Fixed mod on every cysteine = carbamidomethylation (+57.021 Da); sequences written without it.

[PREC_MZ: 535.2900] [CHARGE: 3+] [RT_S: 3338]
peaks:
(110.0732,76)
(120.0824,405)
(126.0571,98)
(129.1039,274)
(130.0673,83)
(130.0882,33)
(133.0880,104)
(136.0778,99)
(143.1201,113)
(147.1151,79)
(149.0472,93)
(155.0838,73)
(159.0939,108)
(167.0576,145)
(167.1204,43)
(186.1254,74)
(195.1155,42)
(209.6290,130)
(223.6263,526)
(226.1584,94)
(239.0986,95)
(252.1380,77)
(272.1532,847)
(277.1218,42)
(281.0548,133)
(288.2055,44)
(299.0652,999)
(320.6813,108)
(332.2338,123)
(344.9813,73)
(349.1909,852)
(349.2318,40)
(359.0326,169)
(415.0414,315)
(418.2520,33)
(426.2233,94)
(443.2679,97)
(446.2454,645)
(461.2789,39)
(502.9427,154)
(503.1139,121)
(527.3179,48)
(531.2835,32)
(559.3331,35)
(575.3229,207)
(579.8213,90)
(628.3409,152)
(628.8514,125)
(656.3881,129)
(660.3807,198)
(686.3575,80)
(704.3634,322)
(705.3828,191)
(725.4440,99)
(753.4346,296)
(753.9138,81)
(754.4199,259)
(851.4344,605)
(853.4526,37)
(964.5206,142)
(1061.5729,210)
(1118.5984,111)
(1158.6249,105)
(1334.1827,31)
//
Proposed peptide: PPPGPPPLFENEGKK 99%
Modifications: none
Precursor error: +4.7 ppm
Matched intensity: 51%
Organism: Homo sapiens
Measured neutral mass: 1602.848 Da
Peak labels:
* 147.12 = y1 +K
* 332.23 = y3 +GK
* 461.28 = y4 +E
* 575.32 = y5 +N
* 704.36 = y6 +E
* 851.43 = y7 +F
* 426.22 = y7++
* 964.52 = y8 +L
* 1061.57 = y9 +P
* 531.28 = y9++
* 1158.62 = y10 +P
* 579.82 = y10++
* 628.34 = y11++ +P
* 705.38 = y13++ +PG
* 753.91 = y14++ +P
* 502.94 = y14+++
* 195.12 = b2 +PP
* 349.19 = b4 +PG
* 446.25 = b5 +P
* 753.43 = b8 +PPL
* 129.10 = y1-H2O
* 130.09 = y1-NH3
* 443.27 = y4-H2O
* 686.36 = y6-H2O
* 167.12 = a2
* 418.25 = a5
* 725.44 = a8
* 155.08 = int PG
* 186.13 = int GK
* 252.14 = int PPG
* 277.12 = int FE
* 559.33 = int PGPPPL
* 120.08 = immonium F

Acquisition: The sample was prepared from Homo sapiens. Fragmentation technique: HCD.